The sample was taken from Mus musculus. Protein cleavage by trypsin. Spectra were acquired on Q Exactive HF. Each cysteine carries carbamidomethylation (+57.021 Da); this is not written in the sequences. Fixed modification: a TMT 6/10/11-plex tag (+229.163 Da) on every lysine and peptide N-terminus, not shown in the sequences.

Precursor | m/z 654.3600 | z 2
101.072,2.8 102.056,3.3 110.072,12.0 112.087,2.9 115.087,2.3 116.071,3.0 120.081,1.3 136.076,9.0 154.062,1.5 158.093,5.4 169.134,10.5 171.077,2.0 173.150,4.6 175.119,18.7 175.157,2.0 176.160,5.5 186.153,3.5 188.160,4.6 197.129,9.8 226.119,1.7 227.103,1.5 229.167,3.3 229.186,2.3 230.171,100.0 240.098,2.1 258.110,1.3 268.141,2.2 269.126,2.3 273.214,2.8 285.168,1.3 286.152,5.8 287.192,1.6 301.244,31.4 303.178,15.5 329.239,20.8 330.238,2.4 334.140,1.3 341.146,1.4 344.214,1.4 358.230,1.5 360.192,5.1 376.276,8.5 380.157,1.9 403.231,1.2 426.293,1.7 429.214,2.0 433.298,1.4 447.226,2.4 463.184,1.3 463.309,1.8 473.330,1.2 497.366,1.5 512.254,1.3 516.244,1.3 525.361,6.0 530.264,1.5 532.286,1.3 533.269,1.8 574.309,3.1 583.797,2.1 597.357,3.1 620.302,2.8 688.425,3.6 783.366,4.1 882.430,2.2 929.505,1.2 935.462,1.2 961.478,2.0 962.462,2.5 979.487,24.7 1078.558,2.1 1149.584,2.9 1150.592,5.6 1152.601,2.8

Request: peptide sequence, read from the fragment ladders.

Neutral mass 1306.705 Da (precursor m/z 654.3600, 2+).

y series (read from the C-terminus; start 19.018, water plus a proton):
y1 175.119: +156.101 = R
y2 303.178: +128.059 = Q
y4 533.269: +230.091 = a gap (could be E + T, or M + V, in either order)
y5 620.302: +87.033 = S
y6 783.366: +163.064 = Y
y7 882.430: +99.064 = V
y8 979.487: +97.057 = P
From the final y ion to the whole peptide (MH+): 328.23 = V with the terminal +229.16

b ladder (N-terminus first), start = proton (1.007):
b1 329.239: +328.232 = V with the terminal +229.16
b2 426.293: +97.054 = P
b3 525.361: +99.068 = V
b4 688.425: +163.064 = Y

Combined: VPVYS<230.091>QR. These steps give only the mass of each gap.

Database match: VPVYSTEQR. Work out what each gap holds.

- TE: calculated 230.090, observed 230.091
Calculated mass 1306.708 Da; observed 1306.705 Da.

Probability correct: 0.90
Peaks accounted for: 230.171 -> intact tag | 301.244 -> a1 | 979.487 -> y8 | 329.239 -> b1 | 175.119 -> y1 | 303.178 -> y2 | 136.076 -> Imm-Y | 525.361 -> b3 | 286.152 -> y2-NH3 | 158.093 -> y1-NH3 | 360.192 -> int. PVY | 783.366 -> y6 | 688.425 -> b4 | 102.056 -> Imm-E | 112.087 -> Imm-R-NH3 | 620.302 -> y5 | 101.072 -> Imm-Q | 962.462 -> y8-NH3 | 447.226 -> int. PVYS | 882.430 -> y7 | 961.478 -> y8-H2O | 533.269 -> y4 | 426.293 -> b2 | 497.366 -> a3 | 516.244 -> y4-NH3 | 285.168 -> y2-H2O